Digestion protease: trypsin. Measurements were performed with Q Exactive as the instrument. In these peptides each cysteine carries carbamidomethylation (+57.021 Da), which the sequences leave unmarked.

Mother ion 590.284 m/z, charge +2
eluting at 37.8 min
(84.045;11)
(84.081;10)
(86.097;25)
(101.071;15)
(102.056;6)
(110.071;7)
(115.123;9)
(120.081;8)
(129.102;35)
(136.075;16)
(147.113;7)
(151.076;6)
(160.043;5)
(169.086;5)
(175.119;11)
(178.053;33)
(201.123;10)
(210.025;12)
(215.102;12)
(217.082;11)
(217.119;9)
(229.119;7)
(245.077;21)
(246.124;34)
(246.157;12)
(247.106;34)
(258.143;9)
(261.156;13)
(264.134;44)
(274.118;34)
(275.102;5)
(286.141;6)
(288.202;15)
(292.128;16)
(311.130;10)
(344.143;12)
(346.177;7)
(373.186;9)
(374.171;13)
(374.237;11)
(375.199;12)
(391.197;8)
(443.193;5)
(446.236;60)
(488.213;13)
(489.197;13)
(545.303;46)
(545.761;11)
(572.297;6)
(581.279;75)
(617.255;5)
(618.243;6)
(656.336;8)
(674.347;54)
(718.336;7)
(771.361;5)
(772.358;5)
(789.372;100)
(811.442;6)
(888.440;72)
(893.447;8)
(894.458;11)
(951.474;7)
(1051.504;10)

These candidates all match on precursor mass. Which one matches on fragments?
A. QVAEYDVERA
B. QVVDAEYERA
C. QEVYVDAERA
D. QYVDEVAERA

The answer is D. Matching b and y ions: 4 for A, 4 for B, 5 for C and 11 for D.

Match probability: 0.99
Annotation:
* 84.045 = imm E-H2O
* 101.071 = a1
* 102.056 = imm E
* 136.075 = imm Y
* 201.123 = internal EV-CO
* 215.102 = internal VD
* 217.082 = internal DE-CO
* 229.119 = internal EV
* 245.077 = internal DE
* 246.157 = y2
* 264.134 = a2
* 274.118 = b2-H2O
* 275.102 = b2-NH3
* 292.128 = b2
* 344.143 = internal VDE
* 373.186 = b3-H2O
* 374.171 = b3-NH3
* 375.199 = y3
* 391.197 = b3
* 446.236 = y4
* 488.213 = b4-H2O
* 489.197 = b4-NH3
* 545.303 = y5
* 545.761 = b9^2
* 581.279 = parent-H2O^2
* 617.255 = b5-H2O
* 618.243 = b5-NH3
* 656.336 = y6-H2O
* 674.347 = y6
* 771.361 = y7-H2O
* 789.372 = y7
* 888.440 = y8
* 1051.504 = y9